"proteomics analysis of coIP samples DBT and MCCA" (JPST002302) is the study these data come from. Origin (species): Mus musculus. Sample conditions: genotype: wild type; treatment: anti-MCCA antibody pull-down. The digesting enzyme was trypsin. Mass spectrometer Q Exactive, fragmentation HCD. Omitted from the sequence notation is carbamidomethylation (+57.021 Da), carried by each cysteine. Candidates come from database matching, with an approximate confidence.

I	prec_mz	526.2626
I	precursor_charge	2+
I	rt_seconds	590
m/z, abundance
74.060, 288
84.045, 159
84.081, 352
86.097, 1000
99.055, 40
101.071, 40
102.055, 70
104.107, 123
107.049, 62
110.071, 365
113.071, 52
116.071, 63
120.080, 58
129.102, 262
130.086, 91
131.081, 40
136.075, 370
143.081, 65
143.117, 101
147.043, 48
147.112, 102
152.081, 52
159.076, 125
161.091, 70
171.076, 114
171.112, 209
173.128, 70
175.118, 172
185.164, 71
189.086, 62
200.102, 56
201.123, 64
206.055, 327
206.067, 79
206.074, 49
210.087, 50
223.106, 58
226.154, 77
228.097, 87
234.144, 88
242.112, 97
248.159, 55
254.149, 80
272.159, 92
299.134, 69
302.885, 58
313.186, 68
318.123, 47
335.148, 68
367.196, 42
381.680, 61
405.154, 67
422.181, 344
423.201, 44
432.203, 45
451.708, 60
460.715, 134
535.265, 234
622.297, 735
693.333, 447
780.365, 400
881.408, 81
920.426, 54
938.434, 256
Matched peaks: 74.060 [Imm-T] | 86.097 [Imm-L/I] | 131.081 [internal GT-CO] | 143.117 [a2] | 159.076 [internal GT] | 161.091 [internal TS-CO] | 171.076 [internal TS-H2O] | 171.112 [b2] | 173.128 [internal SI-CO] | 175.118 [y1] | 189.086 [internal TS] | 201.123 [internal SI] | 254.149 [b3-H2O] | 272.159 [b3] | 318.123 [y2-NH3] | 335.148 [y2] | 381.680 [y7-H2O++] | 405.154 [y3-NH3] | 422.181 [y3] | 432.203 [y8-H2O++] | 460.715 [y9-H2O++] | 535.265 [y4] | 622.297 [y5] | 693.333 [y6] | 780.365 [y7] | 881.408 [y8] | 920.426 [y9-H2O] | 938.434 [y9]
Leading candidate: LGTSASISCR - 99%
Chemical formula: C41H74N14O16S
Calculated mass: 1050.5128 Da
Precursor error: -2.0 ppm
Share of listed intensity explained: 59%
Peptide ends: one end was not made by the enzyme
Order taken from the database: none